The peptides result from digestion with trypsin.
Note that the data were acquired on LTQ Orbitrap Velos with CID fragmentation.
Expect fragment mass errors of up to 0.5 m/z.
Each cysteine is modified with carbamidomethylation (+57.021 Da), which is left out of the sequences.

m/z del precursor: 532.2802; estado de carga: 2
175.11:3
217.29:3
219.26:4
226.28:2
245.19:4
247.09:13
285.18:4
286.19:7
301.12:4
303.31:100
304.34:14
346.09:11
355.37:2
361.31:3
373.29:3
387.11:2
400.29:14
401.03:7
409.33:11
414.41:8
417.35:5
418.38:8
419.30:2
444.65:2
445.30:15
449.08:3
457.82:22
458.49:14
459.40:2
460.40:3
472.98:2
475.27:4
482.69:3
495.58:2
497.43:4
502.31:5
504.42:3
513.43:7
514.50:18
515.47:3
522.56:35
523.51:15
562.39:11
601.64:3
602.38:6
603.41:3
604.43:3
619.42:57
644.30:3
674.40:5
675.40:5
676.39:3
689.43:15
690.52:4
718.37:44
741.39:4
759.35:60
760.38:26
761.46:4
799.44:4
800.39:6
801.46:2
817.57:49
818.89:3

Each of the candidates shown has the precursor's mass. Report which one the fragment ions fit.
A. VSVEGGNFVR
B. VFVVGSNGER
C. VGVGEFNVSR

B, VFVVGSNGER. Matches among the b and y ions: 3 for A, 15 for B and 4 for C.

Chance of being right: 99%
Identified fragments: 619.42 -> y6; 817.57 -> y8; 718.37 -> y7; 445.30 -> b4; 400.29 -> y8-H2O^2+; 247.09 -> b2; 346.09 -> b3; 409.33 -> y8^2+; 562.39 -> y5; 286.19 -> y2-H2O; 800.39 -> y8-NH3; 502.31 -> b5; 417.35 -> a4; 475.27 -> y4; 799.44 -> y8-H2O; 219.26 -> a2; 361.31 -> y3; 175.11 -> y1; 801.46 -> y8-NH3 M+1